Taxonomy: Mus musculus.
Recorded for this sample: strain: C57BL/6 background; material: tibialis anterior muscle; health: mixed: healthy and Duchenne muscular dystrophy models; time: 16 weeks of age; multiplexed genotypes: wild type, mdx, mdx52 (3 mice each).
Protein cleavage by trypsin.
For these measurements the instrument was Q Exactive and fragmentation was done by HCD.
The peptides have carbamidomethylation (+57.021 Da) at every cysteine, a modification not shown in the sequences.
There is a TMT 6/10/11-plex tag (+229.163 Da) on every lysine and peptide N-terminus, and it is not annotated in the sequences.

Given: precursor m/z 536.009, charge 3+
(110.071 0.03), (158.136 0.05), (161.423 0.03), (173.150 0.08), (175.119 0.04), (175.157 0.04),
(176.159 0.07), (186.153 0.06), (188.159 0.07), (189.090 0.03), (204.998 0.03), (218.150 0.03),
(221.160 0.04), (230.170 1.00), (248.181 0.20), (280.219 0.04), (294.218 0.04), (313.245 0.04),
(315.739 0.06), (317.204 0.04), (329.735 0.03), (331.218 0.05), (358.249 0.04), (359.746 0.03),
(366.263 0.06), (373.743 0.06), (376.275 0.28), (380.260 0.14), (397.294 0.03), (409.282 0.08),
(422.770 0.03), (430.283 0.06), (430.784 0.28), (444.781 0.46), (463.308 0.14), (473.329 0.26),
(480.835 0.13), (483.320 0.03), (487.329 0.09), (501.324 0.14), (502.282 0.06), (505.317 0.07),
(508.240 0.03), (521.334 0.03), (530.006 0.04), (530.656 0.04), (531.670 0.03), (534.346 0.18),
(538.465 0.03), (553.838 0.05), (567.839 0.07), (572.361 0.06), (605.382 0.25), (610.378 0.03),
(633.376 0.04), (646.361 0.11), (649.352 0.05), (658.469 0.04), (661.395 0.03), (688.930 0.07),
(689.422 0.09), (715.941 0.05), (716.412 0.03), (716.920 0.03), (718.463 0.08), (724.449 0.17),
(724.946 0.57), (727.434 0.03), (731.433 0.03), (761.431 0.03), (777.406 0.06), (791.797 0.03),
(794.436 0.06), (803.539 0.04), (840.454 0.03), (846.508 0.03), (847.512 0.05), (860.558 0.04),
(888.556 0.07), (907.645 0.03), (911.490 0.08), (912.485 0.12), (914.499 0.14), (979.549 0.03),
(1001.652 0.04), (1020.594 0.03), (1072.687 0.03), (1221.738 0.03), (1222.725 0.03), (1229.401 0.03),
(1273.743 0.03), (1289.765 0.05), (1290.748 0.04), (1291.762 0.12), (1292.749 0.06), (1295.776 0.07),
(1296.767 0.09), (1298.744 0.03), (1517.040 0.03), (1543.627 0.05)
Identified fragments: y1 376.275, y2 463.308, y3 534.346, y4 605.382, y5 718.463, y6 847.512, b1^2 294.218, b2 658.469, b2^2 329.735, b3^2 380.260, b4 888.556, b4^2 444.781, b5^2 501.324, b6 1072.687, b7^2 572.361, a4 860.558, prec-H2O^3 530.006, cleaved tag 230.170
Peptide matches:
* KATEIAASK: confident, 99%
Molecular formula: C63[13C]12H131N14[15N]3O20 | Bond coverage: 8 of 8 | From protein: Nascent polypeptide-associated complex subunit alpha, muscle-specific form (Naca, P70670) | Residues whose order the peaks leave open: none